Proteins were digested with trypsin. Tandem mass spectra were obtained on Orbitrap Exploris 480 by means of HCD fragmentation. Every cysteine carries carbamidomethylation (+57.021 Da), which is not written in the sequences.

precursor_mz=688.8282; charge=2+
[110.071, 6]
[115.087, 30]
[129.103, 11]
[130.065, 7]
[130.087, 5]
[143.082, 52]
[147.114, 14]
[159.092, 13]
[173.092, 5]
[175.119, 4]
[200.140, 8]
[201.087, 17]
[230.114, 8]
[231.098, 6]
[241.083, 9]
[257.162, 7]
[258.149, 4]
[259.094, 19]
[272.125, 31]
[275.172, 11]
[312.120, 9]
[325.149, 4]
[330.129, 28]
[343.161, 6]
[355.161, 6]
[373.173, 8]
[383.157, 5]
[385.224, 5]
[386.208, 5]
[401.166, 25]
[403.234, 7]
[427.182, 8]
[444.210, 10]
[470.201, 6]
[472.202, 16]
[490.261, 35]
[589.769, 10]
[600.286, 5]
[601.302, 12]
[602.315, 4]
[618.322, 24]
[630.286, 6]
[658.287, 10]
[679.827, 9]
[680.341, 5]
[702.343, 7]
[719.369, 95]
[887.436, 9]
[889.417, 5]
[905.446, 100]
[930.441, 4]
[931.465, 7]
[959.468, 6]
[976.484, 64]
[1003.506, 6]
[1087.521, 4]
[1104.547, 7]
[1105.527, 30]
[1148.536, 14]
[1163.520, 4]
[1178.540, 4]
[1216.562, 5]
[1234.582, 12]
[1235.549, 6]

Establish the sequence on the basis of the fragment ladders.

Neutral mass 1375.642 Da (precursor m/z 688.8282, 2+).

y series from the C-terminal end, starting value H2O + H+ (19.018):
y1 147.114: +128.096 = K
y2 275.172: +128.058 = Q
y3 403.234: +128.062 = Q
y4 490.261: +87.027 = S
y5 618.322: +128.061 = Q
y6 719.369: +101.047 = T
y7 905.446: +186.077 = W
y8 976.484: +71.038 = A
y9 1105.527: +129.043 = E
y10 1234.582: +129.055 = E
Remainder from the last y ion to MH+: 142.07 = perhaps A + A

Start at 1.007 (a proton) and follow the b series from the N-terminus:
b2 143.082: +142.075 = perhaps A + A
b3 272.125: +129.043 = E
b4 401.166: +129.041 = E
b5 472.202: +71.036 = A
b6 658.287: +186.085 = W

From these steps alone: [142.075]EEAWTQSQQK.

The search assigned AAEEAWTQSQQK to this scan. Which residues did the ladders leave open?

AA weighs 142.074, for the gap of 142.075.
The peptide's calculated mass is 1375.637 Da.

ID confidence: secure
Assigned peaks:
* 115.09 = a2
* 129.10 = y1-H2O
* 130.09 = y1-NH3
* 143.08 = b2
* 147.11 = y1
* 159.09 = W immonium
* 173.09 = internal AE-CO
* 201.09 = internal AE
* 230.11 = internal TQ
* 231.10 = internal EE-CO
* 241.08 = internal EE-H2O
* 257.16 = y2-H2O
* 258.15 = y2-NH3
* 259.09 = internal EE
* 272.13 = b3
* 275.17 = y2
* 312.12 = internal AEE-H2O
* 330.13 = internal AEE
* 373.17 = a4
* 383.16 = b4-H2O
* 386.21 = y3-NH3
* 401.17 = b4
* 403.23 = y3
* 444.21 = a5
* 472.20 = b5
* 490.26 = y4
* 601.30 = y5-NH3
* 618.32 = y5
* 630.29 = a6
* 658.29 = b6
* 679.83 = precursor-H2O++
* 702.34 = y6-NH3
* 719.37 = y6
* 887.44 = y7-H2O
* 905.45 = y7
* 959.47 = y8-NH3
* 976.48 = y8
* 1087.52 = y9-H2O
* 1105.53 = y9
* 1216.56 = y10-H2O
* 1234.58 = y10